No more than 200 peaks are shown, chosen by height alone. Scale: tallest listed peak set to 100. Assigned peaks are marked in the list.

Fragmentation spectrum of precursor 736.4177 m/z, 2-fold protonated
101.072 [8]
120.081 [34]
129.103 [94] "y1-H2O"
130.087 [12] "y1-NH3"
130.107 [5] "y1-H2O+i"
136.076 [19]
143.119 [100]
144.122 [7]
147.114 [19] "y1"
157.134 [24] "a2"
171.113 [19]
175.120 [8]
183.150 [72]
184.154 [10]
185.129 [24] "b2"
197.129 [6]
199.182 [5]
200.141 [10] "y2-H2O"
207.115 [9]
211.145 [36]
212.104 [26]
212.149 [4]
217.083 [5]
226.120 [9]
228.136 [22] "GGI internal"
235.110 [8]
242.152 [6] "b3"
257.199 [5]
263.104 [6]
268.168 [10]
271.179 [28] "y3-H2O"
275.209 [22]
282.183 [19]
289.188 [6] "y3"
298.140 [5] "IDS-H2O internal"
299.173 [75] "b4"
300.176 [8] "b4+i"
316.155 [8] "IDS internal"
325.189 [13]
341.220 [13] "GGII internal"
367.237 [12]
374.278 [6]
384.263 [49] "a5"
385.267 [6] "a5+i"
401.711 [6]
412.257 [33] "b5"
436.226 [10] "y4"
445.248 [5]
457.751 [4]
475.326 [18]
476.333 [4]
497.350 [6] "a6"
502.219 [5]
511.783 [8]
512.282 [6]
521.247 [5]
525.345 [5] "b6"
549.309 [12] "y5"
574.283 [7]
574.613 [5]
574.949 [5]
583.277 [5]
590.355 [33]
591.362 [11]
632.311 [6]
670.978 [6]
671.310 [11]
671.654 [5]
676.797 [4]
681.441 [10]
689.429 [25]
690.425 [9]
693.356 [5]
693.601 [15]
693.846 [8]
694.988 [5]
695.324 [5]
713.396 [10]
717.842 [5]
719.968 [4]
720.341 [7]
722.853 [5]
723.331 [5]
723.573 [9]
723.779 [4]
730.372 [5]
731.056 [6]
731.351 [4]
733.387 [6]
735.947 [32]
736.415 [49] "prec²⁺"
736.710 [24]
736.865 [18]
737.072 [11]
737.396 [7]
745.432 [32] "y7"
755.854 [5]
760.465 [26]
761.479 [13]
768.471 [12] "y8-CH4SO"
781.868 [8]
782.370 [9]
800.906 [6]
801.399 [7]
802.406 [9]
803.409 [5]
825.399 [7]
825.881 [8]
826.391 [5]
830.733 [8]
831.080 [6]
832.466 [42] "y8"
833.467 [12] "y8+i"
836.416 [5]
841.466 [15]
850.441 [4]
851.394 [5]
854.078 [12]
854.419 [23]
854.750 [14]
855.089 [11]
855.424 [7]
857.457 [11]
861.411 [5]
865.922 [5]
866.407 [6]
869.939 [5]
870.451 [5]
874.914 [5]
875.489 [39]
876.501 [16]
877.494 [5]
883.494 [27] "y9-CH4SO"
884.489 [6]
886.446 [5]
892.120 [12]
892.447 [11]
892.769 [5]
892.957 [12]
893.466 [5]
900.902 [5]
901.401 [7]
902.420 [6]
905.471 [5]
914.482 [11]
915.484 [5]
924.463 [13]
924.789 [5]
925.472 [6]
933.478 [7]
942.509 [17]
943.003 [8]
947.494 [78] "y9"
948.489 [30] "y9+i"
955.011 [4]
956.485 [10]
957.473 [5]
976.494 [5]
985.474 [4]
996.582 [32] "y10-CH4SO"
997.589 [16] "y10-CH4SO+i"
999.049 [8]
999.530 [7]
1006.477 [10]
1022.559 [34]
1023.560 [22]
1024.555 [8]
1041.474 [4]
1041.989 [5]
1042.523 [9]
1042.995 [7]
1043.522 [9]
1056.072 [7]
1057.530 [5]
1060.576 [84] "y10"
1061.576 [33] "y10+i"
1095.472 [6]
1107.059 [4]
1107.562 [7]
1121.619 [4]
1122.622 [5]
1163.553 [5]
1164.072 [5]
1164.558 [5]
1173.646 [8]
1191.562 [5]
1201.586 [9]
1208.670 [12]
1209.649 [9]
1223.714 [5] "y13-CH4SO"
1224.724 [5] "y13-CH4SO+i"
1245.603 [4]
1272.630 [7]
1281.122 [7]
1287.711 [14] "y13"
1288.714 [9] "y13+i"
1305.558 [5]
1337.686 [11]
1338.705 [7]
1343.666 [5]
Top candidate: LAGGIIDSPVLM(ox)AAK (prob. 0.99)
PTMs: oxidation on M12
Elemental formula: C65H114N16O20S
Backbone bonds with an ion: 11 of 14
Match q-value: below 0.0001
Protein match: Dipicolinic acid synthetase, subunit B (DEACI_0974, A0A8S0VY25)
Species: Acididesulfobacillus acetoxydans
Precursor neutral mass: 1470.821 Da
Order taken from the database: L1-A2, P9-V10
Another precursor seems to contribute: GLPLAYNKDMQEDKESVFDAVDTVKK/4 at m/z 735.88, with b2 171.113, b3 268.168, y2 275.209, y3 374.278, y4 475.326, y5 590.355, y7 760.465, y8 875.489, y9 1022.559, y10 1121.619

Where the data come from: This sample is of Acididesulfobacillus acetoxydans origin. Recorded for this sample: strain: DSM 29876; material: cells; medium: anoxic basal medium with glycerol and yeast extract; time: mid-exponential phase; treatment: sulfate as electron acceptor (20 mM sulfate). Proteins were cut into peptides with trypsin. Run on Orbitrap Exploris 480, fragmented with HCD.